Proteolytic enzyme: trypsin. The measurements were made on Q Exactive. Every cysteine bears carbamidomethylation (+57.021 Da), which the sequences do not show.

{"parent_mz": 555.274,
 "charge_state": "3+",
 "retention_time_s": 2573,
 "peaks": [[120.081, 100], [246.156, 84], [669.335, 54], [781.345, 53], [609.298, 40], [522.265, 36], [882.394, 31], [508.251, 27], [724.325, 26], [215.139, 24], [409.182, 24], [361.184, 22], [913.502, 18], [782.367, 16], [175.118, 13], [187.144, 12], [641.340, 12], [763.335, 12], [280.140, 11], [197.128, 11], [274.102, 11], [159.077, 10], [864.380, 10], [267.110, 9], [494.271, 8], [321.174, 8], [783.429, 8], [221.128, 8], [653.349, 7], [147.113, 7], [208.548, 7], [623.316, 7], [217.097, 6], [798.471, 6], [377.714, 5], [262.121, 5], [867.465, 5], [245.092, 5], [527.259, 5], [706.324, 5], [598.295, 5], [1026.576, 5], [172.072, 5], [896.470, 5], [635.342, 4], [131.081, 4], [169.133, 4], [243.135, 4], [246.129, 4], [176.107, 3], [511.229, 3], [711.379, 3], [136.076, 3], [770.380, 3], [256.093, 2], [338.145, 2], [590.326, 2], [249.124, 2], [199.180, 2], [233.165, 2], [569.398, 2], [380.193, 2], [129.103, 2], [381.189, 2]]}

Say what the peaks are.
175.118: y1 +R
246.156: y2 +A
361.184: y3 +D
508.251: y4 +F
609.298: y5 +T
724.325: y6 +D
781.345: y7 +G
882.394: y8 +T
280.140: b3 +AAH
409.182: b4 +E
522.265: b5 +L
669.335: b6 +F
763.335: y7-H2O
864.380: y8-H2O
381.189: a4
494.271: a5
641.340: a6
131.081: int(TG-CO)
159.077: int(TG)
187.144: int(LT-CO)
197.128: int(LT-H2O)
215.139: int(LT)
221.128: int(TF-CO)
243.135: int(EL)
249.124: int(TF)
256.093: int(TGD-H2O)
267.110: int(HE)
274.102: int(TGD)
338.145: int(AHE)
380.193: int(HEL)
527.259: int(HELF)
120.081: immonium F

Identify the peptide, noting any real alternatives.
AAHELFLTGDTFDAR
Posterior probability: 0.99

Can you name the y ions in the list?
y1, y2, y3, y4, y5, y6, y7 and y8.

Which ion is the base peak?
For m/z 120.081, the assignment is immonium F: the immonium ion of phenylalanine.